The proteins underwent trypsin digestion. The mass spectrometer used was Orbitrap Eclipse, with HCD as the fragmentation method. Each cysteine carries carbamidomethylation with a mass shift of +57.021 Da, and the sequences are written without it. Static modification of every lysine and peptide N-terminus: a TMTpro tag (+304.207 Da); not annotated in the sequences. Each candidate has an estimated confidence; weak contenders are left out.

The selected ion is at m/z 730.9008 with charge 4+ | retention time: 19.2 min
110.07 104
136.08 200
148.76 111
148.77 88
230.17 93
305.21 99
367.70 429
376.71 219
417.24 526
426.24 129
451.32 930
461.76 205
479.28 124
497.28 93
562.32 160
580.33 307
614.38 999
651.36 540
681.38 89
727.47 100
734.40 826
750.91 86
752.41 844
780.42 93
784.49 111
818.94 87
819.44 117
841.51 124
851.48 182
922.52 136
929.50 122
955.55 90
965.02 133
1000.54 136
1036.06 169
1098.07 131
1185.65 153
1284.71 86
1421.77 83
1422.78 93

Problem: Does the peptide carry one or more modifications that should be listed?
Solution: No, there is none to report.

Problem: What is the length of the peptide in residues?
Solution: Its length is 23 residues.

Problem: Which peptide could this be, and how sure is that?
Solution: SSTATVAAAGQIHHVTENGGLYK, 99%

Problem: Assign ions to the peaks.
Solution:
| m/z | ion |
|---|---|
| 110.07 | H immonium |
| 136.08 | Y immonium |
| 305.21 | whole tag |
| 451.32 | y1 |
| 479.28 | b2 |
| 562.32 | b3-H2O |
| 580.33 | b3 |
| 614.38 | y2 |
| 651.36 | b4 |
| 727.47 | y3 |
| 734.40 | b5-H2O |
| 752.41 | b5 |
| 784.49 | y4 |
| 818.94 | b14++ |
| 819.44 | b14++ isotope |
| 841.51 | y5 |
| 851.48 | b6 |
| 922.52 | b7 |
| 955.55 | y6 |
| 1185.65 | y8 |
| 1284.71 | y9 |
| 1421.77 | y10 |
| 1422.78 | y10 isotope |

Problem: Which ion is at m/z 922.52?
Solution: The ion at m/z 922.52 is b7, corresponding to the first 7 residues (SSTATVA), charge 1+.

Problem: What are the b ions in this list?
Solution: b2, b3, b4, b5, b6, b7 and b14.

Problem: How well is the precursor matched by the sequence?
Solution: m/z calculated: 730.8998. Resulting error: +1.4 ppm.

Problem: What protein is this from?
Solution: Serine palmitoyltransferase 2 (Sptlc2, P97363), residues 32 to 54.